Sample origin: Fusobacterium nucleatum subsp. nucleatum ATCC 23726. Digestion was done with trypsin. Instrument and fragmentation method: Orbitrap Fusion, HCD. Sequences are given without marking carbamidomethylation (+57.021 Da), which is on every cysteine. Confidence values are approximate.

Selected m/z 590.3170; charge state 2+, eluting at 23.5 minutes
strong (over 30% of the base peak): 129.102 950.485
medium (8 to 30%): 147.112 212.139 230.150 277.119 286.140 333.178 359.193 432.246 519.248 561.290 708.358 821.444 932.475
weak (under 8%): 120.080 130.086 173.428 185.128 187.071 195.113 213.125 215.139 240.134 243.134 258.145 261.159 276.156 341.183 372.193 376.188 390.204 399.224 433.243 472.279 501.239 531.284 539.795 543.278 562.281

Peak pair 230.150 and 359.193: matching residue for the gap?
That is a gap of 129.043, so it matches glutamate (E) (residue mass 129.043).

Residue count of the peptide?
10 residues in total.

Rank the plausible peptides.
TKEIFEVGEK - high

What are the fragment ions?
Imm-F (120.08), y1-H2O (129.10), y1-NH3 (130.09), y1 (147.11), internal-GE (187.07), b2-H2O (212.14), b2-NH3 (213.13), internal-EI-CO (215.14), b2 (230.15), internal-EI (243.13), y2-H2O (258.15), internal-IF (261.16), y2 (276.16), internal-FE (277.12), internal-EVG (286.14), y3 (333.18), b3-H2O (341.18), b3 (359.19), internal-EIF-H2O (372.19), internal-FEV (376.19), internal-EIF (390.20), y4 (432.25), b4 (472.28), internal-EIFE (519.25), y9-NH3++ (531.28), y9++ (539.80), y5-H2O (543.28), y5 (561.29), y6 (708.36), y7 (821.44), y8-H2O (932.48), y8 (950.49)

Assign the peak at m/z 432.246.
mz=432.246; ion=y4; description=the last 4 residues (VGEK), charge 1+

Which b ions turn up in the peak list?
b2, b3 and b4.

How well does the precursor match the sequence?
A theoretical m/z of 590.3164 puts the error at +1.0 ppm.

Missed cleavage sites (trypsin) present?
1: after K2.